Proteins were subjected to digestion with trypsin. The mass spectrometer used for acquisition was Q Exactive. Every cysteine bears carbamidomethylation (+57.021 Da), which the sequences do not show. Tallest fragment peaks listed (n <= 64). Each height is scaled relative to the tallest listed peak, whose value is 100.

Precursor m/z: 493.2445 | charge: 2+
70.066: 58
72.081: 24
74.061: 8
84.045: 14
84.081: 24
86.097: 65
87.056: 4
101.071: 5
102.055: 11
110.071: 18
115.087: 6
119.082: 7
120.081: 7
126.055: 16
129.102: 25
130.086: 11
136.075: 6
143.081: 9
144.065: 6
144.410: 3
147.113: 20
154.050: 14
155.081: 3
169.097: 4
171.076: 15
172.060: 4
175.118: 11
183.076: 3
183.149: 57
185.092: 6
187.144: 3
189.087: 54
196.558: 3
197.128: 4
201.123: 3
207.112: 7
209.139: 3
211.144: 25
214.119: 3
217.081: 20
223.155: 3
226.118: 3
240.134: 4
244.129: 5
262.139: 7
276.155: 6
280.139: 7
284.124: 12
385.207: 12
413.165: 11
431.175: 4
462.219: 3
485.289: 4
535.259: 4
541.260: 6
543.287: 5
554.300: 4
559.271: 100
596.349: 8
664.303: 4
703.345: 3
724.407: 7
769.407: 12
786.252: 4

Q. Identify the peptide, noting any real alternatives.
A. SEPLPGEEK
Confidence in the match: almost certain, 98%

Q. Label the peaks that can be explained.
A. 70.066 = P immonium, 84.045 = E-18 immonium, 84.081 = K-17 immonium, 86.097 = L/I immonium, 102.055 = E immonium, 129.102 = y1-18, 130.086 = y1-17, 147.113 = y1, 155.081 = internal-PG, 183.149 = internal-PL-28, 189.087 = a2, 211.144 = internal-PL, 217.081 = b2, 276.155 = y2, 280.139 = y5^2, 284.124 = internal-PGE, 385.207 = y7^2, 413.165 = internal-PGEE, 462.219 = y4, 541.260 = y5-18, 559.271 = y5, 769.407 = y7

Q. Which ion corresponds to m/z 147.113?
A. m/z 147.113 is due to y1, that is, the last residue (K), charge 1+.